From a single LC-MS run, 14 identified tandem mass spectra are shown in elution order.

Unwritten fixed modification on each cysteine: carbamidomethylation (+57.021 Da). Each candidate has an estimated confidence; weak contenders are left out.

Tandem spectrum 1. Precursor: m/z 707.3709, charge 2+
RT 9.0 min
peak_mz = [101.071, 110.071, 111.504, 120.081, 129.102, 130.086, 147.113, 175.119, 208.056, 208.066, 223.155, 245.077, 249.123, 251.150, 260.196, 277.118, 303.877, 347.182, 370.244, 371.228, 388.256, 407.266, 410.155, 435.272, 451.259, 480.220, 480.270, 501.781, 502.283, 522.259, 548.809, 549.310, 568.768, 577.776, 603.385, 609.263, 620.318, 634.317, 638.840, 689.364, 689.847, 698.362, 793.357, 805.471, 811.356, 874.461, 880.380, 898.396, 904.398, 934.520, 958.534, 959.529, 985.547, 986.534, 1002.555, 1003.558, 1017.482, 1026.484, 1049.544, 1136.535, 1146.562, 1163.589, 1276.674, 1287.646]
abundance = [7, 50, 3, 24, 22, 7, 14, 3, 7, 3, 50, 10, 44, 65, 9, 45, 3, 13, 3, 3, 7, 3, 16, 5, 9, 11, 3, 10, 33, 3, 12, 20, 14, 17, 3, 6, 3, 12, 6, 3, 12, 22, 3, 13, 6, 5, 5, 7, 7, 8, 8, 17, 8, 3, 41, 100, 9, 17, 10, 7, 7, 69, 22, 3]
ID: HLNDETTSKQIK
Match probability: 99%
Mods: none | Explained intensity: 53% | Order not fixed by the main ion series: none
Assigned peaks:
  101.071 Imm-Q
  110.071 Imm-H
  129.102 y1-H2O
  130.086 y1-NH3
  147.113 y1
  223.155 a2
  245.077 int DE
  251.150 b2
  260.196 y2
  347.182 b3-H2O
  370.244 y3-H2O
  371.228 y3-NH3
  388.256 y3
  480.220 b4
  568.768 b10-H2O++
  577.776 b10++
  603.385 y5
  609.263 b5
  634.317 b11++
  638.840 y11++
  698.362 p-H2O++
  805.471 y7
  811.356 b7
  880.380 b8-H2O
  898.396 b8
  934.520 y8
  1026.484 b9
  1049.544 y9
  1136.535 b10-H2O
  1146.562 y10-NH3
  1163.589 y10
  1276.674 y11

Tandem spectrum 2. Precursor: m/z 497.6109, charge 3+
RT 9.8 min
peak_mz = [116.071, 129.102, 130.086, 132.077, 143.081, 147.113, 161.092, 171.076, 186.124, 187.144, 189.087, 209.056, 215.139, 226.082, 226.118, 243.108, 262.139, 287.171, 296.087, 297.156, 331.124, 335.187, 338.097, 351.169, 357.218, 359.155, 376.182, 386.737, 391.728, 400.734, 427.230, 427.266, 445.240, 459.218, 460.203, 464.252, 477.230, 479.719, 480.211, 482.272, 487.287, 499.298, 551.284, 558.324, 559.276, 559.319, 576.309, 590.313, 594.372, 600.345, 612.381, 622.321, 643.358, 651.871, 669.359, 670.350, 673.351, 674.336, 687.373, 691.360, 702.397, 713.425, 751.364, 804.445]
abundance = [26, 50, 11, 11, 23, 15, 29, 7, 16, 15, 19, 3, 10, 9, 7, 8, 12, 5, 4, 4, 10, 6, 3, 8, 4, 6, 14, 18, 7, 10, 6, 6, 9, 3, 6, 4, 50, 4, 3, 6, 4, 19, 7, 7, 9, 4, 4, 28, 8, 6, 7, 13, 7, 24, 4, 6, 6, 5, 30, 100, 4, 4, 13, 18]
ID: STGKANKITITNDK
Match probability: 99%
Mods: none | Explained intensity: 69% | Order not fixed by the main ion series: G3-A5, N6-K7
Assigned peaks:
  129.102 y1-H2O
  130.086 y1-NH3
  147.113 y1
  161.092 a2
  171.076 b2-H2O
  186.124 int GK
  187.144 int IT-CO
  189.087 b2
  215.139 int IT
  262.139 y2
  287.171 int TGK
  331.124 int TND
  335.187 b7-H2O++
  359.155 y3-NH3
  376.182 y3
  391.728 b8-H2O++
  400.734 b8++
  427.230 b5-H2O
  427.266 int ANKI
  445.240 b5
  459.218 y4-H2O
  460.203 y4-NH3
  477.230 y4
  558.324 b11++
  590.313 y5
  643.358 y12-NH3++
  651.871 y12++
  670.350 b7-NH3
  673.351 y6-H2O
  674.336 y6-NH3
  687.373 b7
  691.360 y6
  702.397 y13++
  804.445 y7
Likely also present: NQEASLGM[Oxidation]K (2+), giving b2 243.108, y3 351.169, y4 464.252, y5 551.284, y6 622.321, y7 751.364

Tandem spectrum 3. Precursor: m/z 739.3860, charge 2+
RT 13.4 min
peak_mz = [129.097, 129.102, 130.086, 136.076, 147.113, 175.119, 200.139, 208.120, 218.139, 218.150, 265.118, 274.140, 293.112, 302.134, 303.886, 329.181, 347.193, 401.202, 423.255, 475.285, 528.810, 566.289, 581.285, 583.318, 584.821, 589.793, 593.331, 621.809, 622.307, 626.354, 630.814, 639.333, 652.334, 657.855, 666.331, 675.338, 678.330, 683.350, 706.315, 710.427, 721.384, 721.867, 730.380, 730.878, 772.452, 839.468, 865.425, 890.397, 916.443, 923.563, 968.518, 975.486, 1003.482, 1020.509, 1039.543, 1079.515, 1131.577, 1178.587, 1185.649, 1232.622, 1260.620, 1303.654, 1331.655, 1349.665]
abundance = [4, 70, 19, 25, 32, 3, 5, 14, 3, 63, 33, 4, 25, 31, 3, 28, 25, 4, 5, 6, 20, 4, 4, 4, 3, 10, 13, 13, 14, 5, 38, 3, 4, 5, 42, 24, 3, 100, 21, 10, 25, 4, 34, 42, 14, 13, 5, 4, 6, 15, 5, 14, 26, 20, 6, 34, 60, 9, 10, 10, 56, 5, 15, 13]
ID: YEEQRPSLKEAK
Match probability: 99%
Mods: none | Explained intensity: 67% | Order not fixed by the main ion series: Q4-R5, P6-S7
Assigned peaks:
  129.102 y1-H2O
  130.086 y1-NH3
  136.076 Imm-Y
  147.113 y1
  200.139 y2-H2O
  218.150 y2
  265.118 a2
  293.112 b2
  329.181 y3-H2O
  347.193 y3
  475.285 y4
  528.810 y9++
  566.289 b9++
  584.821 y10-NH3++
  593.331 y10++
  621.809 b10-H2O++
  622.307 b10-H2O++ M+1
  626.354 int PSLKEA
  630.814 b10++
  657.855 y11++
  666.331 b11++
  706.315 b5
  730.380 p-H2O++
  730.878 p-NH3++
  772.452 y7
  890.397 b7
  975.486 a8
  1003.482 b8
  1131.577 b9
  1185.649 y10
  1232.622 a10
  1260.620 b10
  1303.654 a11
  1331.655 b11

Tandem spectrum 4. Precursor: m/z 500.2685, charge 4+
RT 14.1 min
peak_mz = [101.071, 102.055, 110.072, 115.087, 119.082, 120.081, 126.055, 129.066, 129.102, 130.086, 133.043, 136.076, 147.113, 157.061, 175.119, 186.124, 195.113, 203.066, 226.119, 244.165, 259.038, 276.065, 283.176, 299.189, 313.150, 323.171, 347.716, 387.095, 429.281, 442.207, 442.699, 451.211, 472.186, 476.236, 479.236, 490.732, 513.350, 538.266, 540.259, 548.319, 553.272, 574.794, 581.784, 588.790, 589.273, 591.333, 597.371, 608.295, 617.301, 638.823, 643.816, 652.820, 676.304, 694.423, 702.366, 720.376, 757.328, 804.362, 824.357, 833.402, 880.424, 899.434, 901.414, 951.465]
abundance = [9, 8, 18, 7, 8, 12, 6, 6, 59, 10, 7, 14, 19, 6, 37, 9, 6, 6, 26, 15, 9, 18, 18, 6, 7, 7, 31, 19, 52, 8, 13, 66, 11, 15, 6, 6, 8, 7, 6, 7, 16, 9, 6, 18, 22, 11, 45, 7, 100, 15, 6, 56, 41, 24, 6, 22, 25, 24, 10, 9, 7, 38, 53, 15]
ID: ASLEAHRDAPGAGAPPAPGKK
Match probability: 90%
Mods: none | Explained intensity: 49% | Order not fixed by the main ion series: A1-D8, P10-G11, P16-A17, P18-K20
Assigned peaks:
  102.055 Imm-E
  110.072 Imm-H
  129.102 y1-H2O
  130.086 y1-NH3
  147.113 y1
  226.119 int APG
  244.165 a3
  283.176 int PGK
  299.189 y6++
  323.171 int GAPP
  347.716 y7++
  429.281 y4
  476.236 b9++
  548.319 int PPAPGK
  553.272 b11++
  588.790 b12++
  597.371 y6
  608.295 b13-H2O++
  617.301 b13++
  643.816 b14-H2O++
  652.820 b14++
  694.423 y7
  880.424 b8
  951.465 b9

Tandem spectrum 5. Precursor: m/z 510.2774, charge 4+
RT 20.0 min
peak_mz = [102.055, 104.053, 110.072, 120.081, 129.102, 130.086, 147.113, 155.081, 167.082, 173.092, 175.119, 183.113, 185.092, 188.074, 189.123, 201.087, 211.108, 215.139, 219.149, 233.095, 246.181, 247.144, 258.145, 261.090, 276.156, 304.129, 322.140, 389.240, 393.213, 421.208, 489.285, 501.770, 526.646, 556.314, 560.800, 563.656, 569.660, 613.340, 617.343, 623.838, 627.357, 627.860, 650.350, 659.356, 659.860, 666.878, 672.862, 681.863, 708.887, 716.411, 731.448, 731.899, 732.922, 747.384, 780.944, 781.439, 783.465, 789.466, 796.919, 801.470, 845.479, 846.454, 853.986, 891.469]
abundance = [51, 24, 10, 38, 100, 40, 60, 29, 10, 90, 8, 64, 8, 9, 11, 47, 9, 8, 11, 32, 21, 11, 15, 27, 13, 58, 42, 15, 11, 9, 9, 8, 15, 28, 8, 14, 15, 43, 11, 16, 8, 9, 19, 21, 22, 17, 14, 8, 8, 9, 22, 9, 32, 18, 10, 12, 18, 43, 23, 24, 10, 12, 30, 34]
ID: AEMELGLRKQTHNNAVVK
Match probability: 90%
Mods: none | Explained intensity: 47% | Order not fixed by the main ion series: A1-E2, G6-V16
Assigned peaks:
  102.055 Imm-E
  104.053 Imm-M
  110.072 Imm-H
  129.102 y1-H2O
  130.086 y1-NH3
  147.113 y1
  173.092 a2
  201.087 b2
  246.181 y2
  304.129 a3
  526.646 y14+++
  569.660 y15+++
  613.340 y16+++
  732.922 y13++
  789.466 y14++
  845.479 y15-NH3++
  853.986 y15++

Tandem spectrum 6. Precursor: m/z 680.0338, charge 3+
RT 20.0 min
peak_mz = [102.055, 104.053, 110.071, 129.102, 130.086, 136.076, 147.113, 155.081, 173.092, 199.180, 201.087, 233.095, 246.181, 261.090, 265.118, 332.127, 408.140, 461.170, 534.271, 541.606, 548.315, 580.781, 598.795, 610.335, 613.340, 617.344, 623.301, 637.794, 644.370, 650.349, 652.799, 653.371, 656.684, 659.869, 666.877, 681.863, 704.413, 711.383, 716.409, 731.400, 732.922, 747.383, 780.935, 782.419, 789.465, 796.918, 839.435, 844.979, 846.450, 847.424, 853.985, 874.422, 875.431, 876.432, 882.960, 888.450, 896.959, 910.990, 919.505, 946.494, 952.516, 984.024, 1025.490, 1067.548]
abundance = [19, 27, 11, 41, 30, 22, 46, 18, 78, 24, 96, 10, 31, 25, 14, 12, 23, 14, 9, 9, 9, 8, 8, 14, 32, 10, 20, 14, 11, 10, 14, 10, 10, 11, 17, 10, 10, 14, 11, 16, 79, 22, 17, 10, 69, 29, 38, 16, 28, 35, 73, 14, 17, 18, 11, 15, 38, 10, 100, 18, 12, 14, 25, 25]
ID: AEMELGLRKQTHNNAVVK
Match probability: 99%
Mods: none | Explained intensity: 62% | Order not fixed by the main ion series: L7-H12, N13-A15
Assigned peaks:
  102.055 Imm-E
  104.053 Imm-M
  110.071 Imm-H
  129.102 y1-H2O
  130.086 y1-NH3
  147.113 y1
  173.092 a2
  201.087 b2
  233.095 int EM-CO
  246.181 y2
  261.090 int EM
  332.127 b3
  461.170 b4
  613.340 y16+++
  644.370 y6
  704.413 y12++
  732.922 y13++
  789.465 y14++
  844.979 y15-H2O++
  847.424 b15++
  853.985 y15++
  888.450 b16-NH3++
  896.959 b16++
  910.990 y16-NH3++
  919.505 y16++
  946.494 b17++
  984.024 y17++

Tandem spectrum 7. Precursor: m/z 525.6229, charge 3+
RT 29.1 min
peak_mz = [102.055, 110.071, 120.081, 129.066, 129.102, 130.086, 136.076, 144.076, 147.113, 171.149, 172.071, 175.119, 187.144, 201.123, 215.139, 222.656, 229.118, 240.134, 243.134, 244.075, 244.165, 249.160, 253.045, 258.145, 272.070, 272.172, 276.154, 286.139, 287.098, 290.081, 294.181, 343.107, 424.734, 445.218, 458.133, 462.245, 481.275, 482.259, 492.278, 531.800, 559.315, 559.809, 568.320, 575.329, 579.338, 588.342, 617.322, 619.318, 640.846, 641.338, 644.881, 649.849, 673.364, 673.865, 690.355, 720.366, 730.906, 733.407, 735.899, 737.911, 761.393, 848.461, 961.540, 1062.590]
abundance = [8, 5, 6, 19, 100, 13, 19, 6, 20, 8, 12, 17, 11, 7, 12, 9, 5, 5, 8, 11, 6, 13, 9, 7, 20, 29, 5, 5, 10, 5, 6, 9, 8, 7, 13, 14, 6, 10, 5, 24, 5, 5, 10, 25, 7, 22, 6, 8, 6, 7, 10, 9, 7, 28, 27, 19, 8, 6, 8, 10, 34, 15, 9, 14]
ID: NGDILTLKTHSTFK
Match probability: 99%
Mods: none | Explained intensity: 43% | Order not fixed by the main ion series: S11-T12
Assigned peaks:
  110.071 Imm-H
  120.081 Imm-F
  129.102 y1-H2O
  130.086 y1-NH3
  144.076 a2
  147.113 y1
  172.071 b2
  286.139 int GDI
  287.098 b3
  294.181 y2
  424.734 y7++
  481.275 y8++
  482.259 y4
  531.800 y9++
  579.338 y10-H2O++
  588.342 y10++
  619.318 y5
  641.338 b12++
  644.881 y11++
  720.366 y6
  730.906 y13++
  848.461 y7
  961.540 y8
  1062.590 y9

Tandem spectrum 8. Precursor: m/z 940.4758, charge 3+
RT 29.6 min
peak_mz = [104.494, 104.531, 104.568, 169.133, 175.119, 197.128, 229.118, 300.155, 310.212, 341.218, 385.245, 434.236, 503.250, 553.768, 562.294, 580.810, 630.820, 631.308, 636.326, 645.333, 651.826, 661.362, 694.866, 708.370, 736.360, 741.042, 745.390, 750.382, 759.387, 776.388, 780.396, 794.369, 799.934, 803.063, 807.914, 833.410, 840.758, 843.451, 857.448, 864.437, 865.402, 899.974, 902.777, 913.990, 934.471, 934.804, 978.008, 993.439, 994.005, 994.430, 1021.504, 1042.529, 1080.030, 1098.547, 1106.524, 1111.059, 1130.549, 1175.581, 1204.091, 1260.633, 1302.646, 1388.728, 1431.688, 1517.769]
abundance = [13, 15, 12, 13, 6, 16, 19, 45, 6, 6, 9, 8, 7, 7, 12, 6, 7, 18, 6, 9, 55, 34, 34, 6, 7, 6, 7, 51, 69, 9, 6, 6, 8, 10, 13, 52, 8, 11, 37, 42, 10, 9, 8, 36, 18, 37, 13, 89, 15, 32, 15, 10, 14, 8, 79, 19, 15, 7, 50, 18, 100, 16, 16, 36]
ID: LDAIGEHERPAAKEPVLCGDVQATSR
Match probability: 99%
Mods: only the fixed ones | Explained intensity: 85% | Order not fixed by the main ion series: P10-A12, A23-S25
Assigned peaks:
  169.133 int PV-CO
  175.119 y1
  197.128 int PV
  229.118 b2
  300.155 b3
  310.212 int PVL
  434.236 y4
  553.768 y10++
  562.294 y5
  630.820 b12++
  651.826 y12++
  661.362 y6
  694.866 b13++
  708.370 a7
  736.360 b7
  750.382 b14-H2O++
  759.387 b14++
  776.388 y7
  780.396 y14++
  807.914 b15++
  833.410 y8
  840.758 y23+++
  857.448 b16++
  864.437 y24+++
  865.402 b8
  902.777 y25+++
  913.990 b17++
  934.471 p-H2O+++
  934.804 p-NH3+++
  978.008 y18++
  993.439 y9
  994.005 b18++
  1021.504 b9
  1042.529 y19++
  1080.030 b20++
  1106.524 y10
  1111.059 y20++
  1175.581 y21++
  1204.091 y22++
  1260.633 b12
  1302.646 y12
  1388.728 b13
  1431.688 y13
  1517.769 b14

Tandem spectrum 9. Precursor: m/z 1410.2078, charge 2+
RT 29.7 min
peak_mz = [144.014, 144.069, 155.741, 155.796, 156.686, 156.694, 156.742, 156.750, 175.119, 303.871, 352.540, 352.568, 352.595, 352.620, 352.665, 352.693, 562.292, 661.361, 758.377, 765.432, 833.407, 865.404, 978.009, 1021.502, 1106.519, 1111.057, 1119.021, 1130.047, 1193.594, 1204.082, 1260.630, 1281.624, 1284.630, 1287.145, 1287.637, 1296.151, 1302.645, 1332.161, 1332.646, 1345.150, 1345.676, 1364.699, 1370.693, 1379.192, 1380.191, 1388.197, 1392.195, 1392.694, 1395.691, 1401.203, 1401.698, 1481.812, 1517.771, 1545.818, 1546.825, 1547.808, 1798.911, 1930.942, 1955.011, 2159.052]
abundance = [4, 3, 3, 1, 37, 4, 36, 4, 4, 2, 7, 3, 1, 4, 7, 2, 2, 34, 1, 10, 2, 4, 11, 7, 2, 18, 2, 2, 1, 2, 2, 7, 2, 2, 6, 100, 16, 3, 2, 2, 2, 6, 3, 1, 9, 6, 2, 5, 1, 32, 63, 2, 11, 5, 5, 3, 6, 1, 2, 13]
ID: LDAIGEHERPAAKEPVLCGDVQATSR
Match probability: 99%
Mods: only the fixed ones | Explained intensity: 64% | Order not fixed by the main ion series: L1-D2, A3-I4, G5-E6, H7-E8, P10-A12, K13-E14, P15-V16, L17-C18, G19-D20, A23-S25
Assigned peaks:
  175.119 y1
  562.292 y5
  661.361 y6
  758.377 y7-H2O
  833.407 y8
  865.404 b8
  978.009 y18++
  1021.502 b9
  1106.519 y10
  1111.057 y20++
  1193.594 b22++
  1204.082 y22++
  1260.630 b12
  1284.630 y12-H2O
  1287.145 y24-H2O++
  1287.637 y24-NH3++
  1296.151 y24++
  1302.645 y12
  1345.150 y25-NH3++
  1401.203 p-H2O++
  1401.698 p-NH3++
  1517.771 b14
  1798.911 y17
  1955.011 y18
  2159.052 b20

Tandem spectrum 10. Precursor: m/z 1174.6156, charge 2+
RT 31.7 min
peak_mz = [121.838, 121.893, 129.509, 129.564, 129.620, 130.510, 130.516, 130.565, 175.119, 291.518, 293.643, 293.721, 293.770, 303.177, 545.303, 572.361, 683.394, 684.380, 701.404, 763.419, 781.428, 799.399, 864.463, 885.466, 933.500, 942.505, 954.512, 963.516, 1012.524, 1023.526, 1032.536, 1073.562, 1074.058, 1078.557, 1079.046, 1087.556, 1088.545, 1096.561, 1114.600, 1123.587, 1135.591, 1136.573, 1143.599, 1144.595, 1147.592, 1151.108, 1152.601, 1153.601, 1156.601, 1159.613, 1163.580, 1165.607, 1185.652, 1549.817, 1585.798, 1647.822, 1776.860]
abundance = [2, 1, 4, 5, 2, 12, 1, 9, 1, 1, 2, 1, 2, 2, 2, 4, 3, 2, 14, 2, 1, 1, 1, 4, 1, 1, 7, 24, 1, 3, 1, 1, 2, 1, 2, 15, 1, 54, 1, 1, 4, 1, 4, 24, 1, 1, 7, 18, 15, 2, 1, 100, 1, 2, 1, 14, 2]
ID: AHVDALRTHLAPYSDELRQR
Match probability: 90%
Mods: none | Explained intensity: 52% | Order not fixed by the main ion series: A1-D4, A5-R7, H9-L10, P12-D15, L17-R18
Assigned peaks:
  175.119 y1
  303.177 y2
  572.361 y4
  683.394 y5-H2O
  684.380 y5-NH3
  701.404 y5
  763.419 b7
  799.399 y6-NH3
  864.463 b8
  954.512 y16-H2O++
  963.516 y16++
  1012.524 y17-NH3++
  1023.526 b18++
  1078.557 b19-H2O++
  1079.046 b19-NH3++
  1087.556 b19++
  1114.600 b10
  1163.580 y9
  1165.607 p-H2O++
  1185.652 b11
  1585.798 y13
  1647.822 b15
  1776.860 b16

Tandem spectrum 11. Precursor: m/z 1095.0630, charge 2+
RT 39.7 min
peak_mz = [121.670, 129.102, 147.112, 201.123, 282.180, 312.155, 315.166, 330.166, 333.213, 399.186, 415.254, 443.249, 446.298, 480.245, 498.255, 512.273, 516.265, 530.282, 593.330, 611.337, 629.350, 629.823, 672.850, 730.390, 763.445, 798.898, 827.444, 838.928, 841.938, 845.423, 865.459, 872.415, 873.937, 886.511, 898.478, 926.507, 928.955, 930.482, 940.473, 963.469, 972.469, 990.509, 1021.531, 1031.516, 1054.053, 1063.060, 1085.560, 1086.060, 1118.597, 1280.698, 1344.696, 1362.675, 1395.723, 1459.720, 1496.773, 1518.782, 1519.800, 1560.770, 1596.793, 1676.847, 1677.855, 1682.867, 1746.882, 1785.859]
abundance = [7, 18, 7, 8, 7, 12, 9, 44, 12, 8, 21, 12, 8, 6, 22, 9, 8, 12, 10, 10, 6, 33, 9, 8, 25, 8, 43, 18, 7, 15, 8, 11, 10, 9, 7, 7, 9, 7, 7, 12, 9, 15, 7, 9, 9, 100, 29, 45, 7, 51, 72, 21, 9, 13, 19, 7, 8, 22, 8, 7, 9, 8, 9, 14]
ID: LTDISVTDPEKYPHM[Oxidation]LSVK
Match probability: 99%
Mods: oxidation on M15 | Explained intensity: 76% | Order not fixed by the main ion series: L1-D3, P9-E10
Assigned peaks:
  129.102 y1-H2O
  147.112 y1
  201.123 int IS
  312.155 b3-H2O
  330.166 b3
  333.213 y3
  415.254 a4
  443.249 b4
  446.298 y4
  512.273 b5-H2O
  530.282 b5
  593.330 y5
  611.337 b6-H2O
  629.350 b6
  672.850 y11++
  730.390 b7
  763.445 y7-CH4SO
  798.898 b14++
  827.444 y7
  841.938 y15-CH4SO++
  845.423 b8
  872.415 b15++
  873.937 y15++
  898.478 y16-CH4SO++
  926.507 y8-CH4SO
  928.955 b16++
  930.482 y16++
  963.469 b17-H2O++
  972.469 b17++
  990.509 y8
  1063.060 p-CH4SO++
  1086.060 p-H2O++
  1118.597 y9
  1280.698 y11-CH4SO
  1344.696 y11
  1362.675 b12
  1395.723 y12-CH4SO
  1459.720 b13
  1496.773 y13-CH4SO
  1560.770 y13
  1596.793 b14
  1682.867 y15-CH4SO
  1746.882 y15

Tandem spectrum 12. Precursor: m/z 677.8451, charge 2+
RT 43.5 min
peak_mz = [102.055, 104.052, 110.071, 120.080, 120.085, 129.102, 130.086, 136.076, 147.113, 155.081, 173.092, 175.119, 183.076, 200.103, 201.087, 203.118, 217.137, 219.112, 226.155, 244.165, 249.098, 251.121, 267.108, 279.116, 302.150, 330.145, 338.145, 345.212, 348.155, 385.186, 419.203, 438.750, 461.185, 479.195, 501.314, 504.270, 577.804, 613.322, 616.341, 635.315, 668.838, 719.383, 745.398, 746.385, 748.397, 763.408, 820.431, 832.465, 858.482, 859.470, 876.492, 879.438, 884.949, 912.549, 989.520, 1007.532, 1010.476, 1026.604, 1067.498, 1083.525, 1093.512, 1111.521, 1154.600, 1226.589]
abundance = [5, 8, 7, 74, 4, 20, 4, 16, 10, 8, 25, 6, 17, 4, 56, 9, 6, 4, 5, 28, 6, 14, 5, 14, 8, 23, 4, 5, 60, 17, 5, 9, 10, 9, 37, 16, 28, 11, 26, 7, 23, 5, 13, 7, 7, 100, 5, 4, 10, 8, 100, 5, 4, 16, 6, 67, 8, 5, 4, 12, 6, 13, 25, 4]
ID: EAFMLFDRTPK
Match probability: 99%
Mods: none | Explained intensity: 85% | Order not fixed by the main ion series: none
Assigned peaks:
  102.055 a1
  104.052 Imm-M
  120.080 Imm-F
  129.102 y1-H2O
  130.086 y1-NH3
  147.113 y1
  173.092 a2
  183.076 b2-H2O
  201.087 b2
  219.112 int AF
  226.155 y2-H2O
  244.165 y2
  251.121 int FM-CO
  279.116 int FM
  330.145 b3-H2O
  345.212 y3
  348.155 b3
  419.203 int FDR
  438.750 y7++
  461.185 b4-H2O
  479.195 b4
  501.314 y4
  504.270 y8++
  577.804 y9++
  613.322 y10++
  616.341 y5
  668.838 p-H2O++
  745.398 y6-H2O
  746.385 y6-NH3
  763.408 y6
  858.482 y7-H2O
  859.470 y7-NH3
  876.492 y7
  989.520 y8-H2O
  1007.532 y8
  1010.476 b8
  1083.525 a9
  1093.512 b9-H2O
  1111.521 b9
  1154.600 y9

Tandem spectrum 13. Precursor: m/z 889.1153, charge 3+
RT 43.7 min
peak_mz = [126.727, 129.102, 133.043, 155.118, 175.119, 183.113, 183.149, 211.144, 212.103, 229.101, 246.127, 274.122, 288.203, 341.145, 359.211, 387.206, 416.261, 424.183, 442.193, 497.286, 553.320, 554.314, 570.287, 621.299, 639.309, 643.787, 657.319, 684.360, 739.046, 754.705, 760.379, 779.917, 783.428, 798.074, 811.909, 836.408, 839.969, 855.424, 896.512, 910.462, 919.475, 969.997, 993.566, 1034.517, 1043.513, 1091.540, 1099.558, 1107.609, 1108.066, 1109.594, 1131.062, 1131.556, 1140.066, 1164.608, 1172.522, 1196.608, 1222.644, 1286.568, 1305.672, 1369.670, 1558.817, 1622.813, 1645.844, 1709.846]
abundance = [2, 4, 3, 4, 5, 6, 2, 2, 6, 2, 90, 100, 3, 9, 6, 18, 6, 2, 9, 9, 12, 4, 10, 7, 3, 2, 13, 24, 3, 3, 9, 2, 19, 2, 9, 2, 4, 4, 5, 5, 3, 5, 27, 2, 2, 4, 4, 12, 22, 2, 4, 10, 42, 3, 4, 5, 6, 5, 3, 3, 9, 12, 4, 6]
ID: CIIPNETKSPGVM[Oxidation]DNPLVMHQLR
Match probability: 99%
Mods: oxidation on M13 | Explained intensity: 89% | Order not fixed by the main ion series: C1-I2, P10-V12
Assigned peaks:
  133.043 a1
  175.119 y1
  183.149 int IP-CO
  211.144 int IP
  212.103 int PN
  246.127 a2
  274.122 b2
  288.203 y2
  341.145 int PNE
  359.211 a3
  387.206 b3
  416.261 y3
  442.193 int PNET
  497.286 y8++
  553.320 y4
  570.287 int PNETK
  657.319 int PNETKS
  684.360 y5
  760.379 y20+++
  783.428 y6
  798.074 y21+++
  811.909 y14++
  855.424 y15++
  896.512 y7
  910.462 y16-H2O++
  919.475 y16++
  969.997 y17++
  993.566 y8
  1034.517 y18++
  1043.513 b9
  1091.540 y19++
  1107.609 y9
  1108.066 y20-CH4SO++
  1131.062 y20-H2O++
  1131.556 y20-NH3++
  1140.066 y20++
  1164.608 y21-CH4SO++
  1196.608 y21++
  1222.644 y10
  1305.672 y11-CH4SO
  1369.670 y11
  1558.817 y14-CH4SO
  1622.813 y14
  1645.844 y15-CH4SO
  1709.846 y15

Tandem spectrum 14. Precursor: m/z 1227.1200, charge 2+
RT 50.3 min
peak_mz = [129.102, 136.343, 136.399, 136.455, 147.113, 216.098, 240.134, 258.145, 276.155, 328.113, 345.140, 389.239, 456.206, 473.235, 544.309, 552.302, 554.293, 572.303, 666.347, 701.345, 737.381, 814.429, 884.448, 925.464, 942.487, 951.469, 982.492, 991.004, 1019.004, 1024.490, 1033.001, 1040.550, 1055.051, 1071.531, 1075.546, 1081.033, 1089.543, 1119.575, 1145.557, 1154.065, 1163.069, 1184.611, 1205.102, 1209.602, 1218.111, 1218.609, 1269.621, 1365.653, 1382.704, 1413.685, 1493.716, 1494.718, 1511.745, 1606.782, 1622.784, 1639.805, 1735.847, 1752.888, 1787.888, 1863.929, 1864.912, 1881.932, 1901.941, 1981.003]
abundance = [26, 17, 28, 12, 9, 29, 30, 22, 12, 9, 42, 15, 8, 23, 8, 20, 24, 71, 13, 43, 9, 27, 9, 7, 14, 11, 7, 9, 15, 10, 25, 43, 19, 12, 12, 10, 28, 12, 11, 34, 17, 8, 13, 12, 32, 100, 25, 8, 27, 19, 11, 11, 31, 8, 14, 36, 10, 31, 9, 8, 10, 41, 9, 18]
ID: TNEKVELQELNDRFANYIEK
Match probability: 99%
Mods: none | Explained intensity: 86% | Order not fixed by the main ion series: T1-N2, N11-D12
Assigned peaks:
  129.102 y1-H2O
  147.113 y1
  216.098 b2
  258.145 y2-H2O
  276.155 y2
  328.113 b3-NH3
  345.140 b3
  389.239 y3
  456.206 b4-NH3
  473.235 b4
  544.309 a5
  552.302 y4
  554.293 b5-H2O
  572.303 b5
  666.347 y5
  701.345 b6
  737.381 y6
  814.429 b7
  884.448 y7
  925.464 b8-NH3
  942.487 b8
  951.469 b16++
  982.492 y16-NH3++
  991.004 y16++
  1024.490 b17-NH3++
  1033.001 b17++
  1040.550 y8
  1055.051 y17++
  1071.531 b9
  1081.033 b18-NH3++
  1089.543 b18++
  1119.575 y18++
  1145.557 b19-NH3++
  1154.065 b19++
  1184.611 b10
  1218.111 p-H2O++
  1218.609 p-NH3++
  1269.621 y10
  1382.704 y11
  1413.685 b12
  1494.718 y12-NH3
  1511.745 y12
  1622.784 y13-NH3
  1639.805 y13
  1735.847 y14-NH3
  1752.888 y14
  1787.888 b15
  1863.929 y15-H2O
  1864.912 y15-NH3
  1881.932 y15
  1901.941 b16
  1981.003 y16

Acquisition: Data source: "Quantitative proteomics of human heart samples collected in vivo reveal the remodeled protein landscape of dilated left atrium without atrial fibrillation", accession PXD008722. The sample is from Homo sapiens. Sample conditions: material: right atrium biopsy; clinical group: mitral valve regurgitation; fraction: 1. The protease here was trypsin. The fragmentation method was HCD, and the measurements were made on Q Exactive.